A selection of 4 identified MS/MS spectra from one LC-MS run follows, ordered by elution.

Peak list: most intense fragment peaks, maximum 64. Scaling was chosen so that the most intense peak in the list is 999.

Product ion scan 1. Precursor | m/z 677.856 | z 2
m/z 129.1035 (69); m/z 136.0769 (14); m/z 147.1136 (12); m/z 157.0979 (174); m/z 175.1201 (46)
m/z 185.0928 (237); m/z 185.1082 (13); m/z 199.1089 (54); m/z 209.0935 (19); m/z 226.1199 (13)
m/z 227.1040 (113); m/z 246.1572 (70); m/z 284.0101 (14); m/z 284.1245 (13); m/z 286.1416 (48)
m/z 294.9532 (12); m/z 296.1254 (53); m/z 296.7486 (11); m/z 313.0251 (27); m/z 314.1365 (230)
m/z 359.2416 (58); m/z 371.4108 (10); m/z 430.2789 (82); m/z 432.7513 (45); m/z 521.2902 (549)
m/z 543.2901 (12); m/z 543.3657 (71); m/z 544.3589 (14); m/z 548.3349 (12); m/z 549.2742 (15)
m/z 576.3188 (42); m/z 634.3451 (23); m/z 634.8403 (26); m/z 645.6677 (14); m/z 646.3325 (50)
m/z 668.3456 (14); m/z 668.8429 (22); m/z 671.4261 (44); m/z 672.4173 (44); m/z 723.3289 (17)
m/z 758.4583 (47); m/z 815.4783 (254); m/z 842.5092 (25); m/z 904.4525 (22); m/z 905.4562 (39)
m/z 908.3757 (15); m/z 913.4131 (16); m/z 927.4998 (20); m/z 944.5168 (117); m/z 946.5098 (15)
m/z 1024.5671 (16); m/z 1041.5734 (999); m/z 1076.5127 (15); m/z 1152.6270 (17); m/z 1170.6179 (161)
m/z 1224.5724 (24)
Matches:
1) SPQ[Deamidated]PEGSQLALAR (almost certain, 99%)
Bonds covered: 12 of 12
Order taken from the database: none
Identified fragments: 175.12 y1 | 246.16 y2 | 359.24 y3 | 430.28 y4 | 543.37 y5 | 671.43 y6 | 758.46 y7 | 815.48 y8 | 944.52 y9 | 1041.57 y10 | 521.29 y10(2+) | 1170.62 y11 | 634.35 y12(2+) | 185.09 b2 | 314.14 b3 | 927.50 y9-17 | 296.13 b3-18 | 157.10 a2 | 286.14 a3 | 668.84 precursor-18(2+) | 199.11 internal-PQ[Deamidated]-28 | 227.10 internal-PQ[Deamidated] | 284.12 internal-PEG

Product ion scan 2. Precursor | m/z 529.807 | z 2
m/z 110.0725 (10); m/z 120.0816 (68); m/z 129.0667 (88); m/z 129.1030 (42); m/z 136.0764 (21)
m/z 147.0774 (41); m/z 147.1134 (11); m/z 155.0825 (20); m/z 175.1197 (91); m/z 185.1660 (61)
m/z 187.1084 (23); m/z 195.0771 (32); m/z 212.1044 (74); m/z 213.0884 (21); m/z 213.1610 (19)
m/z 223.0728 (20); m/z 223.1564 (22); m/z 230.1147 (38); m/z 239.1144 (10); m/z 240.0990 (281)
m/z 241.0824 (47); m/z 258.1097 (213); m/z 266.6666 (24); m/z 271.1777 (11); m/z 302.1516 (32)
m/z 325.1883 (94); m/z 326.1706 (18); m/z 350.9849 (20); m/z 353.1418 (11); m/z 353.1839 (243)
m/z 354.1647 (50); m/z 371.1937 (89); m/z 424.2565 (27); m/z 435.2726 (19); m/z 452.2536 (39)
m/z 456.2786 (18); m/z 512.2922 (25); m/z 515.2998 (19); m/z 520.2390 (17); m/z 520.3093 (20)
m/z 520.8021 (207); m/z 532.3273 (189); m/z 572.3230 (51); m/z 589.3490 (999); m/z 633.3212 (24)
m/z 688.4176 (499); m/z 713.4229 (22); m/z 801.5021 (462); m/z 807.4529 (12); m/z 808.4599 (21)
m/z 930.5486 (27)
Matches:
1) QQ[Deamidated]LVGPFLR (highly likely, 85%)
2) Q[Deamidated]QLVGPFLR (less likely, 15%)
Bonds covered: 7 of 8
Order taken from the database: F7-L8
Identified fragments, taking the likeliest candidate: 175.12 y1 | 435.27 y3 | 532.33 y4 | 266.67 y4(2+) | 589.35 y5 | 688.42 y6 | 801.50 y7 | 930.55 y8 | 258.11 b2 | 371.19 b3 | 271.18 y2-17 | 515.30 y4-17 | 572.32 y5-17 | 240.10 b2-18 | 241.08 b2-17 | 353.18 b3-18 | 354.16 b3-17 | 452.25 b4-18 | 230.11 a2 | 520.80 precursor-18(2+) | 155.08 internal-GP | 185.17 internal-LV-28 | 213.16 internal-LV | 302.15 internal-GPF | 120.08 immonium F

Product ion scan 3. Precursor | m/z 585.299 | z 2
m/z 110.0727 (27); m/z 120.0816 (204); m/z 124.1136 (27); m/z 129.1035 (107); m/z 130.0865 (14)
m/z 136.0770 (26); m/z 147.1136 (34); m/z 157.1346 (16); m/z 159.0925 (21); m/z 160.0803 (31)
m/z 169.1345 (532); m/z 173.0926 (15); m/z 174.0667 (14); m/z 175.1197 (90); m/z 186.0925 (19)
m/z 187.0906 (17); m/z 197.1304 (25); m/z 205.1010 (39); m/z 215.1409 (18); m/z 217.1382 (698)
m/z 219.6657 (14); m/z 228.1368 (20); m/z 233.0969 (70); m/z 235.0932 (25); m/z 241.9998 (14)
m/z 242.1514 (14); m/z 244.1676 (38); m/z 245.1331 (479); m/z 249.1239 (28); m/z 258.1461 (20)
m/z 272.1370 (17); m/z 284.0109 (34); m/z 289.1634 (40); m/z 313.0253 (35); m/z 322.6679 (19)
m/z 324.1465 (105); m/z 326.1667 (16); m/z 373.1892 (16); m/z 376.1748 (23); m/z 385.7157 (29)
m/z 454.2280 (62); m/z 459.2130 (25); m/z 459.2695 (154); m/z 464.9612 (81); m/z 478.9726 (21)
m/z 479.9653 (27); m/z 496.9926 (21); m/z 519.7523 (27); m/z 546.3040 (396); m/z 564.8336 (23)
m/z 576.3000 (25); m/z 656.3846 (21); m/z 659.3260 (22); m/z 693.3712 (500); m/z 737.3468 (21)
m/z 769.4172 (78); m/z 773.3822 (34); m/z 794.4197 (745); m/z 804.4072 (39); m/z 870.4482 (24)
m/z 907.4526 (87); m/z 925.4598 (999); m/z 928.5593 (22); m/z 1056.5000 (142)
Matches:
1) LMMTFSGLNR (almost certain, 99%)
Bonds covered: 8 of 9
Order taken from the database: G7-L8
Identified fragments: 175.12 y1 | 289.16 y2 | 459.27 y4 | 546.30 y5 | 693.37 y6 | 794.42 y7 | 925.46 y8 | 1056.50 y9 | 245.13 b2 | 376.17 b3 | 272.14 y2-17 | 907.45 y8-18 | 454.23 y8-18(2+) | 519.75 y9-18(2+) | 459.21 b4-18 | 217.14 a2 | 205.10 internal-MT-28 | 228.14 internal-LN | 233.10 internal-MT | 249.12 internal-TF | 258.15 internal-SGL | 120.08 immonium F

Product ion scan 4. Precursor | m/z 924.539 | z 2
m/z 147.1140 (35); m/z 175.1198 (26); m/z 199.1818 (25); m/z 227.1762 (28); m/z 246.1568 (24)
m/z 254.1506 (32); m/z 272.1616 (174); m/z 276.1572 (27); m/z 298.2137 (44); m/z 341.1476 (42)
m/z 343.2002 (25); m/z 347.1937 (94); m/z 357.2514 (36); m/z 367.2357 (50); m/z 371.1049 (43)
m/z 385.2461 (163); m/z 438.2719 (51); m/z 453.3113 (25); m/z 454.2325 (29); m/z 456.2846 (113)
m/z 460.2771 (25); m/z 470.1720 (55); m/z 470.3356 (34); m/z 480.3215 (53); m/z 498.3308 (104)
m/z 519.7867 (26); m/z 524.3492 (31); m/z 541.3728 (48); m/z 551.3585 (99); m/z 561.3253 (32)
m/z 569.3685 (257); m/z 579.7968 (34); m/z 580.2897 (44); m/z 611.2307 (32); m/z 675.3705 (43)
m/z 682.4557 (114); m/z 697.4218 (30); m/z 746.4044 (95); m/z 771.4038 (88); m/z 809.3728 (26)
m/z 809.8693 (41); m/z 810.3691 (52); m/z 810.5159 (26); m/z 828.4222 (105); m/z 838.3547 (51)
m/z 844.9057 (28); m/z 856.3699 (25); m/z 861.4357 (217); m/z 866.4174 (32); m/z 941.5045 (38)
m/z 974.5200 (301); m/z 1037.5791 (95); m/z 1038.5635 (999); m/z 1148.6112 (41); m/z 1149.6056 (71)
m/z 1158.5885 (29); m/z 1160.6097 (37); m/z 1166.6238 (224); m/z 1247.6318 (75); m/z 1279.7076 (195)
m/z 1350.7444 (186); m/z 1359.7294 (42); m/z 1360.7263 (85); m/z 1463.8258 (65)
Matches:
1) SALLLALQPLGPGLQ[Deamidated]EAR (almost certain, 99%)
Bonds covered: 11 of 17
Order taken from the database: S1-L3, P12-E16
Identified fragments: 175.12 y1 | 246.16 y2 | 771.40 y7 | 828.42 y8 | 941.50 y9 | 1038.56 y10 | 519.79 y10(2+) | 1166.62 y11 | 1279.71 y12 | 1350.74 y13 | 1463.83 y14 | 272.16 b3 | 385.25 b4 | 498.33 b5 | 569.37 b6 | 682.46 b7 | 810.52 b8 | 1148.61 y11-18 | 1149.61 y11-17 | 254.15 b3-18 | 367.24 b4-18 | 480.32 b5-18 | 551.36 b6-18 | 357.25 a4 | 470.34 a5 | 541.37 a6 | 199.18 internal-LL-28 | 227.18 internal-LL | 298.21 internal-ALL

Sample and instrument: The sample material stems from Homo sapiens. Proteolytic enzyme: trypsin. Fragmentation = HCD.